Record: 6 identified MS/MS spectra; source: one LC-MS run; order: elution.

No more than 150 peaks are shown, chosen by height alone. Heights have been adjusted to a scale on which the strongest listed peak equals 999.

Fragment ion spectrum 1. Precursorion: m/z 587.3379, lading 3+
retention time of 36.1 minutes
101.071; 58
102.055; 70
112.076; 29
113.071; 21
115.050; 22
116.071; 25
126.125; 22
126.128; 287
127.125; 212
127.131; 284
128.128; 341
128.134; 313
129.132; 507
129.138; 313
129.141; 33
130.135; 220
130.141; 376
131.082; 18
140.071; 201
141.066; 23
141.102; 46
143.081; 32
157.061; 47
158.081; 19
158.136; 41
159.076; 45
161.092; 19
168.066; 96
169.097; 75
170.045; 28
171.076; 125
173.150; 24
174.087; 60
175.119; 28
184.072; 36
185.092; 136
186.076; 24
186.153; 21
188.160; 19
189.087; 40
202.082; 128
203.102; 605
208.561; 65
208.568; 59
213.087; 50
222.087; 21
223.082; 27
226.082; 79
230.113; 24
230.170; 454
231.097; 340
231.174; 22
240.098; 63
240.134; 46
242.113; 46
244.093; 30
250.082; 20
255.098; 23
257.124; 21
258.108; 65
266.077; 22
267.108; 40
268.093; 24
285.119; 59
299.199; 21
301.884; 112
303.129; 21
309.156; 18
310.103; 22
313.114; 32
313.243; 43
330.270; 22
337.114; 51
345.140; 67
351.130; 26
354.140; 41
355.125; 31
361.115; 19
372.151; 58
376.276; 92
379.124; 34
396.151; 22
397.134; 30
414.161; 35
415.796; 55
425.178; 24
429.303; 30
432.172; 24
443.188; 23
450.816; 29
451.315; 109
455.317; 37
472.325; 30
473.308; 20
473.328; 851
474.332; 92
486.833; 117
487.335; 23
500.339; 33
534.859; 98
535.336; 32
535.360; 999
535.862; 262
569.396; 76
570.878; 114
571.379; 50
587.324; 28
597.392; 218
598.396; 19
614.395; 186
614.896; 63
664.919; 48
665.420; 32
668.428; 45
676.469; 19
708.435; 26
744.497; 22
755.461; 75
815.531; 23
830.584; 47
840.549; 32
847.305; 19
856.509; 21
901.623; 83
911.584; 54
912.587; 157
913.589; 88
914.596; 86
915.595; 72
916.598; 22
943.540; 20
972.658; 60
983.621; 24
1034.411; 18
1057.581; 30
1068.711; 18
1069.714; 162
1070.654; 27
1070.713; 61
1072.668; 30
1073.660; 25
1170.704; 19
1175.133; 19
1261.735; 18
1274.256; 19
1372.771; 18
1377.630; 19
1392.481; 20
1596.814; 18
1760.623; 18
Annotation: 376.276 y1+; 473.328 y2+; 830.584 y3+; 415.796 y3++; 901.623 y4+; 451.315 y4++; 972.658 y5+; 486.833 y5++; 1069.714 y6+; 535.360 y6++; 570.878 y7++; 614.395 y8++; 664.919 y9++; 708.435 y10++; 231.097 b2+; 345.140 b3+; 432.172 b4+; 455.317 y2-H2O+; 213.087 b2-H2O+; 414.161 b4-H2O+; 203.102 a2+; 131.082 SA-CO internal; 141.066 SA-H2O internal; 141.102 AP-CO internal; 143.081 AA internal; 159.076 SA internal; 161.092 ST-CO internal; 169.097 AP internal; 171.076 ST-H2O internal; 174.087 NS-CO internal; 184.072 NS-H2O internal; 189.087 ST internal; 202.082 NS internal; 226.082 EN-H2O internal; 240.134 APA internal; 244.093 EN internal; 285.119 NST-H2O internal; 303.129 NST internal; 429.303 AK[TMT6plex] internal; 500.339 AAK[TMT6plex] internal; 597.392 PAAK[TMT6plex] internal; 102.055 Imm-E; 230.170 intact tag; 126.125 reporter ion; 126.128 reporter ion; 127.125 reporter ion; 127.131 reporter ion; 128.128 reporter ion; 128.134 reporter ion; 129.132 reporter ion; 129.138 reporter ion; 129.141 reporter ion; 130.135 reporter ion; 130.141 reporter ion; 231.174 intact tag 13C; 474.332 y2+ 13C; 487.335 y5++ 13C; 535.862 y6++ 13C; 571.379 y7++ 13C; 598.396 PAAK[TMT6plex] internal 13C; 614.896 y8++ 13C; 665.420 y9++ 13C; 1070.713 y6+ 13C
What it could be:
1. TENSTSAPAAK[TMT6plex]PK[TMT6plex], very strong
Chemical formula: C70[13C]8H132N18[15N]2O25
Calculated monoisotopic mass: 1758.9882 Da
Bonds covered: 11 of 12
Neutral mass: 1758.992 Da

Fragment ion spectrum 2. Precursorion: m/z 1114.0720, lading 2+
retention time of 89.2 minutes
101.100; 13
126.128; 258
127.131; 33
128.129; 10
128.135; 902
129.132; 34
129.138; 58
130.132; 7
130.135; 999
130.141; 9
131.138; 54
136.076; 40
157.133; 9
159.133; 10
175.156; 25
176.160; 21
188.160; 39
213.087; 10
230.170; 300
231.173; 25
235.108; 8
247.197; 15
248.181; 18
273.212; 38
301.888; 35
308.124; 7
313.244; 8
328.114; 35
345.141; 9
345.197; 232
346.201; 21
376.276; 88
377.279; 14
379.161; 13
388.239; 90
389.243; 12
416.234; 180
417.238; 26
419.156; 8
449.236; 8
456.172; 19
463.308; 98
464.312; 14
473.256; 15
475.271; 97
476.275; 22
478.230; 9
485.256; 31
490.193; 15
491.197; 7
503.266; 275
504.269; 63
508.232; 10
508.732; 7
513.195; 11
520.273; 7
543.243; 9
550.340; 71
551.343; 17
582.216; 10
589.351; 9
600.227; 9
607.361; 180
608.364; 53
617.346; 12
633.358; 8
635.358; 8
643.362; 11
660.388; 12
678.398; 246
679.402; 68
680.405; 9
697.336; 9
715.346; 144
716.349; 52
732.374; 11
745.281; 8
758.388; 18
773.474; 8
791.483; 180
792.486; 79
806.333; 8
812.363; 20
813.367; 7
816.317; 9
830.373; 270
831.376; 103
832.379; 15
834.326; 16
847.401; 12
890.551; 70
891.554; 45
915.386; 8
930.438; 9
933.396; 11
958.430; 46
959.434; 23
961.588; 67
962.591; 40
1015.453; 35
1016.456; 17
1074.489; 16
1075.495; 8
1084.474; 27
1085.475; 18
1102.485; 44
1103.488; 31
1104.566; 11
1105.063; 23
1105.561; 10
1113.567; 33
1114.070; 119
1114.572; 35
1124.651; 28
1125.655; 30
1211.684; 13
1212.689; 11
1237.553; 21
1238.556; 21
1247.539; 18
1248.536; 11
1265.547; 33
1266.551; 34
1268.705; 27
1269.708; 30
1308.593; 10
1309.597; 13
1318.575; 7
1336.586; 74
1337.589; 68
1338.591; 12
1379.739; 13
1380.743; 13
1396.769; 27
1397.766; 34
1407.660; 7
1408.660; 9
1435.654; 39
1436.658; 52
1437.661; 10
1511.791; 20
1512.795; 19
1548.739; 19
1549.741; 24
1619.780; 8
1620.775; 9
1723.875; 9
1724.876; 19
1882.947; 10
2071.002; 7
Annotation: 376.276 y1+; 463.308 y2+; 550.340 y3+; 607.361 y4+; 678.398 y5+; 791.483 y6+; 890.551 y7+; 961.588 y8+; 1124.651 y9+; 1211.684 y10+; 1268.705 y11+; 1396.769 y12+; 1511.791 y13+; 1723.875 y15+; 345.197 b1+; 416.234 b2+; 503.266 b3+; 715.346 b5+; 830.373 b6+; 958.430 b7+; 1015.453 b8+; 1102.485 b9+; 1265.547 b10+; 1336.586 b11+; 1435.654 b12+; 1548.739 b13+; 1619.780 b14+; 589.351 y4-H2O+; 660.388 y5-H2O+; 773.474 y6-H2O+; 1379.739 y12-NH3+; 485.256 b3-H2O+; 697.336 b5-H2O+; 812.363 b6-H2O+; 1084.474 b9-H2O+; 1247.539 b10-H2O+; 1318.575 b11-H2O+; 388.239 a2+; 475.271 a3+; 930.438 a7+; 1074.489 a9+; 1237.553 a10+; 1308.593 a11+; 1407.660 a12+; 1104.566 p-H2O++; 1105.063 p-NH3++; 1113.567 p++; 213.087 PD internal; 235.108 YA internal; 308.124 GSY internal; 328.114 PDD internal; 379.161 GSYA internal; 456.172 PDDQ internal; 513.195 PDDQG internal; 600.227 PDDQGS internal; 136.076 Imm-Y; 230.170 intact tag; 126.128 reporter ion; 127.131 reporter ion; 128.129 reporter ion; 128.135 reporter ion; 129.132 reporter ion; 129.138 reporter ion; 130.132 reporter ion; 130.135 reporter ion; 130.141 reporter ion; 131.138 reporter ion; 231.173 intact tag 13C; 346.201 b1+ 13C; 377.279 y1+ 13C; 389.243 a2+ 13C; 417.238 b2+ 13C; 464.312 y2+ 13C; 476.275 a3+ 13C; 504.269 b3+ 13C; 551.343 y3+ 13C; 608.364 y4+ 13C; 679.402 y5+ 13C; 680.405 y5+ 13C2; 716.349 b5+ 13C; 792.486 y6+ 13C; 813.367 b6-H2O+ 13C; 831.376 b6+ 13C; 832.379 b6+ 13C2; 891.554 y7+ 13C; 959.434 b7+ 13C; 962.591 y8+ 13C; 1016.456 b8+ 13C; 1075.495 a9+ 13C; 1085.475 b9-H2O+ 13C; 1103.488 b9+ 13C; 1105.561 p-NH3++ 13C; 1114.070 p++ 13C; 1114.572 p++ 13C2; 1125.655 y9+ 13C; 1212.689 y10+ 13C; 1238.556 a10+ 13C; 1248.536 b10-H2O+ 13C; 1266.551 b10+ 13C; 1269.708 y11+ 13C; 1309.597 a11+ 13C; 1337.589 b11+ 13C; 1338.591 b11+ 13C2; 1380.743 y12-NH3+ 13C; 1397.766 y12+ 13C; 1408.660 a12+ 13C; 1436.658 b12+ 13C; 1437.661 b12+ 13C2; 1512.795 y13+ 13C; 1549.741 b13+ 13C; 1620.775 b14+ 13C; 1724.876 y15+ 13C
What it could be:
1. [TMT6plex]-DASPDDQGSYAVIAGSSK[TMT6plex] via the M+1 peak, very strong
Chemical formula: C89[13C]8H154N22[15N]2O35
Calculated monoisotopic mass: 2225.1218 Da
Bonds covered: 16 of 17
Neutral mass: 2226.129 Da (M+1 peak)

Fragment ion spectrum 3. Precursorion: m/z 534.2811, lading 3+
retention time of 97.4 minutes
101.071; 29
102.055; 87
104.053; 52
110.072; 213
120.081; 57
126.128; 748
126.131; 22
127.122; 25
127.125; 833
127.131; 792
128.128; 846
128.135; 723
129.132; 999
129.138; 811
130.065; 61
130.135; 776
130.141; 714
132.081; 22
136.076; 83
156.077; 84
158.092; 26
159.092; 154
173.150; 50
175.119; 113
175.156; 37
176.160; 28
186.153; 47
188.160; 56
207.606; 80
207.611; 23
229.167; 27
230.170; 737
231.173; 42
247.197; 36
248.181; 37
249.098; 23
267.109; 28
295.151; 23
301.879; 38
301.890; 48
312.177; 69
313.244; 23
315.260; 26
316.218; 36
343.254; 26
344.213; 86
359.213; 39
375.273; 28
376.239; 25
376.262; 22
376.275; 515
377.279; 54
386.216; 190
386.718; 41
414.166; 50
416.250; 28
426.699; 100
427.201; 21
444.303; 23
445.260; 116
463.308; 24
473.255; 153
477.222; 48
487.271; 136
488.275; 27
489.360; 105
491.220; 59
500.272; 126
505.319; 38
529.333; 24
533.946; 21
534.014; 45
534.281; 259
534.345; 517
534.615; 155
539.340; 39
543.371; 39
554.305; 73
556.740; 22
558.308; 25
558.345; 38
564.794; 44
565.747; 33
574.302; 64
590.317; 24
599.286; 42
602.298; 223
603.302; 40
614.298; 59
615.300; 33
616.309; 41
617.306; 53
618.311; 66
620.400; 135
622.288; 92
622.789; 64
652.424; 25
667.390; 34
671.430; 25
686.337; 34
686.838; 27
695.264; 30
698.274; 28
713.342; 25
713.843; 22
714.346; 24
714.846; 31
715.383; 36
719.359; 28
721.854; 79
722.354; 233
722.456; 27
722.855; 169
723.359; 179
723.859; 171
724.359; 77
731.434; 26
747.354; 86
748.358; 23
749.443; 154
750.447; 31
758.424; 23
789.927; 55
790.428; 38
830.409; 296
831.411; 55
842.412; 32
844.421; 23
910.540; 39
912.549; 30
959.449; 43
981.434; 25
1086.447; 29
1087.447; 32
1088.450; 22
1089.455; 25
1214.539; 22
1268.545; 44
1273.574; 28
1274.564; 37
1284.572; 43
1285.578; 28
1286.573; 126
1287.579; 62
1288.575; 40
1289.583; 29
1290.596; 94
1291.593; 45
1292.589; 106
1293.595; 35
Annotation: 376.275 y1+; 489.360 y2+; 620.400 y3+; 749.443 y4+; 500.272 y6++; 564.794 y7++; 344.213 b1+; 473.255 b2+; 602.298 b3+; 715.383 b4+; 981.434 b6+; 731.434 y4-H2O+; 316.218 a1+; 445.260 a2+; 574.302 a3+; 534.281 p+++; 102.055 Imm-E; 104.053 Imm-M; 230.170 intact tag; 126.128 reporter ion; 126.131 reporter ion; 127.122 reporter ion; 127.125 reporter ion; 127.131 reporter ion; 128.128 reporter ion; 128.135 reporter ion; 129.132 reporter ion; 129.138 reporter ion; 130.135 reporter ion; 130.141 reporter ion; 231.173 intact tag 13C; 377.279 y1+ 13C; 534.615 p+++ 13C; 603.302 b3+ 13C; 750.447 y4+ 13C
What it could be:
1. [TMT6plex]-NEEIDEMIK[TMT6plex] plus a sodium ion in place of a proton (+21.982 Da), site not determined, strong
Neutral mass: 1599.821 Da

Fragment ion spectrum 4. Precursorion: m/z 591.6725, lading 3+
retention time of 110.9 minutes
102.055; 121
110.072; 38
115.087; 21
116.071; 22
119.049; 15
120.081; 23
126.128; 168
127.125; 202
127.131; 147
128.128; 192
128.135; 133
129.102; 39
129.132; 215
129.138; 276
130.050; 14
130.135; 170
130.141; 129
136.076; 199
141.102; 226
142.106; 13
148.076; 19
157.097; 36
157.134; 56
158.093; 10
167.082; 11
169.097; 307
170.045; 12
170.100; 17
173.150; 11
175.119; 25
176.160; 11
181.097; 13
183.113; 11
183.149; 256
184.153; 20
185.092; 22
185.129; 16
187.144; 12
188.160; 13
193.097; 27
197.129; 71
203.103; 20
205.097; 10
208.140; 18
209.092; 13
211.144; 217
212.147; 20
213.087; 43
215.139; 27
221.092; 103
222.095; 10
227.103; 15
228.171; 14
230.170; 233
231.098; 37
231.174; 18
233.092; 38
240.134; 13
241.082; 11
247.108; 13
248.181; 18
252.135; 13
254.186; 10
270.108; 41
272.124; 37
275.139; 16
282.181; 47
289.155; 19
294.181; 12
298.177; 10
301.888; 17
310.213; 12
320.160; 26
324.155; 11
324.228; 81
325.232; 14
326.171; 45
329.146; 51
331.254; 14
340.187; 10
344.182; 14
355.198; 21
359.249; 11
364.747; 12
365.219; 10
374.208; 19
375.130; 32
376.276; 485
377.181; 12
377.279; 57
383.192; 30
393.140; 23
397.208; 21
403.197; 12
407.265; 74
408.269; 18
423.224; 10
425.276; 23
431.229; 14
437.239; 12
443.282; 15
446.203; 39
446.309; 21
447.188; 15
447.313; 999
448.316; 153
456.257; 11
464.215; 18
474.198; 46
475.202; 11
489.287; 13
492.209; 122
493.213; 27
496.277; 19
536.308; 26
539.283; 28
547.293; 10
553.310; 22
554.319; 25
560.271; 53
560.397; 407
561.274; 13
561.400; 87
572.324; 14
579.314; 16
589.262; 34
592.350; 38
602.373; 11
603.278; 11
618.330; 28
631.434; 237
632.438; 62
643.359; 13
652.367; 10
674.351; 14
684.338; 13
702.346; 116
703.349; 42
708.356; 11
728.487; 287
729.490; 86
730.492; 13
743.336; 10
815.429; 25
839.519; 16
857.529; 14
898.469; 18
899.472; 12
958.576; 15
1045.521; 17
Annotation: 376.276 y1+; 447.313 y2+; 560.397 y3+; 631.434 y4+; 728.487 y5+; 364.747 y5++; 857.529 y6+; 958.576 y7+; 221.092 b2+; 320.160 b3+; 377.181 b4+; 492.209 b5+; 589.262 b6+; 702.346 b7+; 815.429 b8+; 1045.521 b10+; 359.249 y1-NH3+; 839.519 y6-H2O+; 474.198 b5-H2O+; 684.338 b7-H2O+; 898.469 b9-H2O+; 193.097 a2+; 464.215 a5+; 674.351 a7+; 129.102 GV-CO internal; 141.102 PA-CO internal; 157.097 GV internal; 157.134 AI-CO internal; 169.097 PA internal; 183.149 PI-CO internal; 185.092 DP-CO internal; 185.129 AI internal; 187.144 LT-CO internal; 197.129 LT-H2O internal; 203.103 TE-CO internal; 209.092 EP-H2O internal; 211.144 PI internal; 213.087 DP internal; 215.139 LT internal; 227.103 EP internal; 231.098 TE internal; 270.108 GDP internal; 272.124 VGD internal; 282.181 PAI internal; 324.228 PIL internal; 326.171 DPI internal; 329.146 GVGD internal; 344.182 LTE internal; 383.192 GDPI internal; 425.276 PILT internal; 554.319 PILTE internal; 102.055 Imm-E; 136.076 Imm-Y; 230.170 intact tag; 126.128 reporter ion; 127.125 reporter ion; 127.131 reporter ion; 128.128 reporter ion; 128.135 reporter ion; 129.132 reporter ion; 129.138 reporter ion; 130.135 reporter ion; 130.141 reporter ion; 142.106 PA-CO internal 13C; 170.100 PA internal 13C; 184.153 PI-CO internal 13C; 212.147 PI internal 13C; 222.095 b2+ 13C; 231.174 intact tag 13C; 325.232 PIL internal 13C; 377.279 y1+ 13C; 448.316 y2+ 13C; 475.202 b5-H2O+ 13C; 493.213 b5+ 13C; 561.400 y3+ 13C; 632.438 y4+ 13C; 703.349 b7+ 13C; 729.490 y5+ 13C; 730.492 y5+ 13C2; 899.472 b9-H2O+ 13C
What it could be:
1. YGVGDPILTEPAIAK[TMT6plex], very strong
Chemical formula: C79[13C]4H134N17[15N]O24
Calculated monoisotopic mass: 1771.9923 Da
Bonds covered: 13 of 14
Neutral mass: 1771.996 Da

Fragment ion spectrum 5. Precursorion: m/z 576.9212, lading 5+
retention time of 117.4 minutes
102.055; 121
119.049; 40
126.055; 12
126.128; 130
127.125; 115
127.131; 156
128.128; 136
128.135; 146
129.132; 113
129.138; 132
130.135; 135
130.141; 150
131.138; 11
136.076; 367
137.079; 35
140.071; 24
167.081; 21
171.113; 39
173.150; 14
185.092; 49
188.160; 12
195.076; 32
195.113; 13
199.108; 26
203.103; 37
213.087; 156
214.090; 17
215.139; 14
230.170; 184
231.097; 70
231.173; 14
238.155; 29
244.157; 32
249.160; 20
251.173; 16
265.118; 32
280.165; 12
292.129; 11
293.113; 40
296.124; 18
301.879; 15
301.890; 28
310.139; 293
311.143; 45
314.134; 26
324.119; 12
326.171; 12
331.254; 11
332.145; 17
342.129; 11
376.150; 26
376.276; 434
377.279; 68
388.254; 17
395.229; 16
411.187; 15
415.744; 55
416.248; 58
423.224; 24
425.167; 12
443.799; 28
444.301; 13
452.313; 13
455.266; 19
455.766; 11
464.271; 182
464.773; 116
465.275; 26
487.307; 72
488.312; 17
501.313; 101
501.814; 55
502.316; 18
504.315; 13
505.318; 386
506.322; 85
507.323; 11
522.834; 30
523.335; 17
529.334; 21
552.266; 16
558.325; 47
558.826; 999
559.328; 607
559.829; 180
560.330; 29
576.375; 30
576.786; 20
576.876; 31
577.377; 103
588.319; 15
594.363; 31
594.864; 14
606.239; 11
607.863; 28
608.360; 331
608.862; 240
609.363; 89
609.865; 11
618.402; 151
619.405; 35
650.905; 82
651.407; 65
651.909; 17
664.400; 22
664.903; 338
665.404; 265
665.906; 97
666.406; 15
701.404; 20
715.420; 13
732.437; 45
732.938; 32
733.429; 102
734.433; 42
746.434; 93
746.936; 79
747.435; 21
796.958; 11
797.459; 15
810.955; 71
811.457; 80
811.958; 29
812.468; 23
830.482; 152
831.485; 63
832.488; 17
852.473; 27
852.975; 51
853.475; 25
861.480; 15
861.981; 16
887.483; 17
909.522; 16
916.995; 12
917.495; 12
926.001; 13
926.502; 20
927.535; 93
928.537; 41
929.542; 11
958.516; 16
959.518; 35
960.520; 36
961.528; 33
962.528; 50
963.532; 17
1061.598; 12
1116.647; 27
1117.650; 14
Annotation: 376.276 y1+; 505.318 y2+; 618.402 y3+; 733.429 y4+; 830.482 y5+; 415.744 y5++; 927.535 y6+; 464.271 y6++; 416.248 b1+; 529.334 b2+; 443.799 b3++; 501.313 b4++; 1116.647 b5+; 558.826 b5++; 608.360 b6++; 664.903 b7++; 746.434 b8++; 810.955 b9++; 861.480 b10++; 926.001 b11++; 487.307 y2-H2O+; 244.157 y2-H2O++; 715.420 y4-H2O+; 909.522 y6-H2O+; 455.266 y6-H2O++; 852.473 b10-H2O++; 916.995 b11-H2O++; 388.254 a1+; 171.113 TP-CO internal; 185.092 PD-CO internal; 195.113 PP internal; 199.108 TP internal; 203.103 ET-CO internal; 213.087 PD internal; 231.097 ET internal; 265.118 YE-CO internal; 293.113 YE internal; 310.139 PPD internal; 314.134 TET-H2O internal; 326.171 PDL internal; 332.145 TET internal; 411.187 TPPD internal; 423.224 PPDL internal; 552.266 PPDLE internal; 588.319 K[TMT6plex]DD internal; 701.404 LK[TMT6plex]DD internal; 102.055 Imm-E; 136.076 Imm-Y; 230.170 intact tag; 126.128 reporter ion; 127.125 reporter ion; 127.131 reporter ion; 128.128 reporter ion; 128.135 reporter ion; 129.132 reporter ion; 129.138 reporter ion; 130.135 reporter ion; 130.141 reporter ion; 131.138 reporter ion; 137.079 Imm-Y 13C; 214.090 PD internal 13C; 231.173 intact tag 13C; 311.143 PPD internal 13C; 377.279 y1+ 13C; 444.301 b3++ 13C; 455.766 y6-H2O++ 13C; 464.773 y6++ 13C; 465.275 y6++ 13C2; 488.312 y2-H2O+ 13C; 501.814 b4++ 13C; 502.316 b4++ 13C2; 506.322 y2+ 13C; 507.323 y2+ 13C2; 559.328 b5++ 13C; 559.829 b5++ 13C2; 560.330 b5++ 13C3; 608.862 b6++ 13C; 609.363 b6++ 13C2; 609.865 b6++ 13C3; 619.405 y3+ 13C; 665.404 b7++ 13C; 665.906 b7++ 13C2; 666.406 b7++ 13C3; 734.433 y4+ 13C; 746.936 b8++ 13C; 747.435 b8++ 13C2; 811.457 b9++ 13C; 811.958 b9++ 13C2; 831.485 y5+ 13C; 832.488 y5+ 13C2; 852.975 b10-H2O++ 13C; 853.475 b10-H2O++ 13C2; 861.981 b10++ 13C; 917.495 b11-H2O++ 13C; 926.502 b11++ 13C; 928.537 y6+ 13C; 929.542 y6+ 13C2; 1117.650 b5+ 13C
What it could be:
1. [TMT6plex]-WLK[TMT6plex]DDVLYETETPPDLEK[TMT6plex] via the M+2 peak, very strong
Chemical formula: C124[13C]12H211N24[15N]3O40
Calculated monoisotopic mass: 2877.5620 Da
Bonds covered: 17 of 17
Neutral mass: 2879.570 Da (M+2 peak)

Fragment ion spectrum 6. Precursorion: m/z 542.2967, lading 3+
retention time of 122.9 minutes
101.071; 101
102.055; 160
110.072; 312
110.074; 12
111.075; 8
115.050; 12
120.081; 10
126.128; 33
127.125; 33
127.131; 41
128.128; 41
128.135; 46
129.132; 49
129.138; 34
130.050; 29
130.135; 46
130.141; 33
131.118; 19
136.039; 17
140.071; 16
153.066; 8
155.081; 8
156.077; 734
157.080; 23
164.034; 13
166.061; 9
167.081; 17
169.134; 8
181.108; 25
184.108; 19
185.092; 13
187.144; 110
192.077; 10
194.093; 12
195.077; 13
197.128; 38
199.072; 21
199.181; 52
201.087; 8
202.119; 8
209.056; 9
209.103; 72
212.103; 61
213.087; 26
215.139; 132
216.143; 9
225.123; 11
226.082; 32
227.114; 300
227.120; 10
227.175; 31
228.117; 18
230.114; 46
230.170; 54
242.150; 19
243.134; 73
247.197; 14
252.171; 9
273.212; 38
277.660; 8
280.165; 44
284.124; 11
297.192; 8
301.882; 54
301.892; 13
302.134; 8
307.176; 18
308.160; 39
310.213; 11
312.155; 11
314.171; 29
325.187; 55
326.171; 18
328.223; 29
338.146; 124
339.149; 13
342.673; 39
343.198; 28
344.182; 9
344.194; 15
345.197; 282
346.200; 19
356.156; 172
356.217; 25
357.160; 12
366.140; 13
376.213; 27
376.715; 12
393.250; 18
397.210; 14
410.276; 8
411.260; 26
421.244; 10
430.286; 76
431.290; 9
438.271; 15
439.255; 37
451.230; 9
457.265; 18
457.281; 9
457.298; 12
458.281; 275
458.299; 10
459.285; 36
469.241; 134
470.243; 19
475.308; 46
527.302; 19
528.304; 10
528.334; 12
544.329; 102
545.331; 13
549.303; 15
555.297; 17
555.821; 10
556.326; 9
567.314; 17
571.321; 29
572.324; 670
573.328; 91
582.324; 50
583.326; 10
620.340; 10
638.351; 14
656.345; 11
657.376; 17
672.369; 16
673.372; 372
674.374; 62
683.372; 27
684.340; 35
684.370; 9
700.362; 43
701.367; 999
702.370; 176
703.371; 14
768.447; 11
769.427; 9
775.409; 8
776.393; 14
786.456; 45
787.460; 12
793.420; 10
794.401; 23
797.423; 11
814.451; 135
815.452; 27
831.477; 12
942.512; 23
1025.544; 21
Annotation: 156.077 y1+; 227.114 y2+; 356.156 y3+; 469.241 y4+; 582.324 y5+; 683.372 y6+; 345.197 b1+; 458.281 b2+; 572.324 b3+; 701.367 b4+; 814.451 b5+; 942.512 b6+; 209.103 y2-H2O+; 338.146 y3-H2O+; 451.230 y4-H2O+; 793.420 y7-H2O+; 794.401 y7-NH3+; 397.210 y7-H2O++; 555.297 b3-NH3+; 684.340 b4-NH3+; 797.423 b5-NH3+; 1025.544 b7-H2O+; 430.286 a2+; 544.329 a3+; 673.372 a4+; 786.456 a5+; 187.144 TL-CO internal; 197.128 TL-H2O internal; 199.181 LI-CO internal; 201.087 EA internal; 202.119 QT-CO internal; 212.103 QT-H2O internal; 215.139 TL internal; 225.123 EL-H2O internal; 227.175 LI internal; 230.114 QT internal; 242.150 LQ internal; 243.134 EL internal; 310.213 TLI-H2O internal; 314.171 IEA internal; 325.187 LQT-H2O internal; 328.223 TLI internal; 343.198 LQT internal; 356.217 LIE internal; 457.265 TLIE internal; 101.071 Imm-Q; 102.055 Imm-E; 110.072 Imm-H; 230.170 intact tag; 126.128 reporter ion; 127.125 reporter ion; 127.131 reporter ion; 128.128 reporter ion; 128.135 reporter ion; 129.132 reporter ion; 129.138 reporter ion; 130.135 reporter ion; 130.141 reporter ion; 111.075 Imm-H 13C; 157.080 y1+ 13C; 216.143 TL internal 13C; 228.117 y2+ 13C; 339.149 y3-H2O+ 13C; 346.200 b1+ 13C; 357.160 y3+ 13C; 431.290 a2+ 13C; 459.285 b2+ 13C; 470.243 y4+ 13C; 545.331 a3+ 13C; 573.328 b3+ 13C; 583.326 y5+ 13C; 674.374 a4+ 13C; 684.370 y6+ 13C; 702.370 b4+ 13C; 703.371 b4+ 13C2; 787.460 a5+ 13C; 815.452 b5+ 13C
What it could be:
1. [TMT6plex]-DLNELQTLIEAH, very strong
Chemical formula: C68[13C]4H118N17[15N]O24
Calculated monoisotopic mass: 1623.8671 Da
Bonds covered: 11 of 11
Neutral mass: 1623.868 Da

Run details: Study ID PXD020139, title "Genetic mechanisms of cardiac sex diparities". Sample from Mus musculus. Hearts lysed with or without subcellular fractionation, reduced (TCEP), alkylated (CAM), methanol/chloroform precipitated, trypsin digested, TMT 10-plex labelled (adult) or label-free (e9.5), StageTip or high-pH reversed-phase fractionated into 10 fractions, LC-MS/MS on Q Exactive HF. Digestion enzyme: trypsin. The spectra come from Q Exactive HF, and fragmentation was by HCD.